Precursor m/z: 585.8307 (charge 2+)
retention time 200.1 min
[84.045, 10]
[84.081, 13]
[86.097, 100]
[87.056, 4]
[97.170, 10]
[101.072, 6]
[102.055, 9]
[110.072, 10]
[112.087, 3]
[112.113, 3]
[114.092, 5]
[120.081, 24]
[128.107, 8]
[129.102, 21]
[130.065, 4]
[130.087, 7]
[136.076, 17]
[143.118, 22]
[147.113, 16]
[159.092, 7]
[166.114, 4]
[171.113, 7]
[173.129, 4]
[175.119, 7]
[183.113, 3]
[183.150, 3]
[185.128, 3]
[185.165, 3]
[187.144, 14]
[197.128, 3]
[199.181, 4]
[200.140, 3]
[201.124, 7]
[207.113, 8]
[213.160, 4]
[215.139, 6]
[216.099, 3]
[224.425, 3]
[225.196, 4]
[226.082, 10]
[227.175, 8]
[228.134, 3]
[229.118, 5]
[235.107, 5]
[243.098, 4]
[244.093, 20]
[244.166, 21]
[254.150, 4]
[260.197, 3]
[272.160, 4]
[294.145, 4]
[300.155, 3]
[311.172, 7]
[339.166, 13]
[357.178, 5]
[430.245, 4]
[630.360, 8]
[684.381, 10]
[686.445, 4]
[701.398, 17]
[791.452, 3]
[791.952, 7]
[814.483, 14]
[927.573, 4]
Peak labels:
y1 147.113
y2 244.166
y3 430.245
y5 630.360
y6 701.398
y7 814.483
y8 927.573
b2 244.093
b3 357.178
y1-H2O 129.102
y1-NH3 130.087
b2-H2O 226.082
b3-H2O 339.166
a1 102.055
a2 216.099
int(SL-CO) 173.129
int(SL-H2O) 183.113
int(LA) 185.128
int(IL-CO) 199.181
int(NI-CO) 200.140
int(SL) 201.124
int(IL) 227.175
int(NI) 228.134
int(LAS-H2O) 254.150
int(LAS) 272.160
immonium E-H2O 84.045
immonium K-NH3 84.081
immonium L/I 86.097
immonium N 87.056
immonium W 159.092
Best hit: ENILASLWPK
Match probability: 99%
Molecular formula: C55H87N13O15
Theoretical neutral mass: 1169.6445 Da
Matched intensity: 60%
Backbone bonds with an ion: 7 of 9
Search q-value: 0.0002
Observed mass: 1169.647 Da

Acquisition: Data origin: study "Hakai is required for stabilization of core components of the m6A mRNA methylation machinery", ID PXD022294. The sample is from Drosophila melanogaster. The sample was digested using trypsin. Acquisition: HCD on Q Exactive Plus.